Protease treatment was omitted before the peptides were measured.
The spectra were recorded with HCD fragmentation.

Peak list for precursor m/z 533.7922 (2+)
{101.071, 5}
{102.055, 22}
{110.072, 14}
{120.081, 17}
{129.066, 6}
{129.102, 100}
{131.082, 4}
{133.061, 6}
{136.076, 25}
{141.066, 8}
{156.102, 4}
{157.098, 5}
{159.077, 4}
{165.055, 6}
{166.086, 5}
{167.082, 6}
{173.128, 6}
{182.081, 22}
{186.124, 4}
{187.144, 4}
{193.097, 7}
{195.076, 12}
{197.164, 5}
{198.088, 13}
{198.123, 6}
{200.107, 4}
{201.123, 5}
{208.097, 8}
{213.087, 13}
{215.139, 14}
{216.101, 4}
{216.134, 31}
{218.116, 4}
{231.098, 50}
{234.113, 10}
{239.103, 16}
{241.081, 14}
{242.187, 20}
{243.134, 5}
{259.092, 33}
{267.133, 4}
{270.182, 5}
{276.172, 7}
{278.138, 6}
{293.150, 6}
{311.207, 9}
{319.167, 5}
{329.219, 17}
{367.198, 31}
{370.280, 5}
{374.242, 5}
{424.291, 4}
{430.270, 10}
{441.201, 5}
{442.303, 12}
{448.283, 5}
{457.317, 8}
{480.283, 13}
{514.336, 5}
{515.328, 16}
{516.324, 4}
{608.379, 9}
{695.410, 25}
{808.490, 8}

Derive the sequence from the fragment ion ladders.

Precursor: m/z 533.7922; charge: 2+; neutral mass: 1065.570 Da.

y series, read from the C-terminus, starting from water plus a proton (19.018):
y1 182.081: +163.063 = Y
y2 239.103: +57.022 = G
y3 367.198: +128.095 = K
y4 480.283: +113.085 = L/I
y5 608.379: +128.096 = K
y6 695.410: +87.031 = S
y7 808.490: +113.080 = L/I
Gap from the last y ion to MH+: 258.09 = possibly E + E

So far the sequence reads {258.09}LSKLKGY, with masses in place of the unread parts. Read L as L or I.

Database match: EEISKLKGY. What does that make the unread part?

- EE: calculated 258.085, observed 258.09
The peptide's calculated mass is 1065.571 Da.

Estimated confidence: 0.99
Fragment assignments:
102.055: a1
136.076: imm(Y)
182.081: y1
231.098: a2
239.103: y2
241.081: b2-H2O
259.092: b2
311.207: internal ISK-H2O
329.219: internal ISK
367.198: y3
370.280: internal KLK
441.201: b4-H2O
442.303: internal ISKL
457.317: internal SKLK
480.283: y4
608.379: y5
695.410: y6
808.490: y7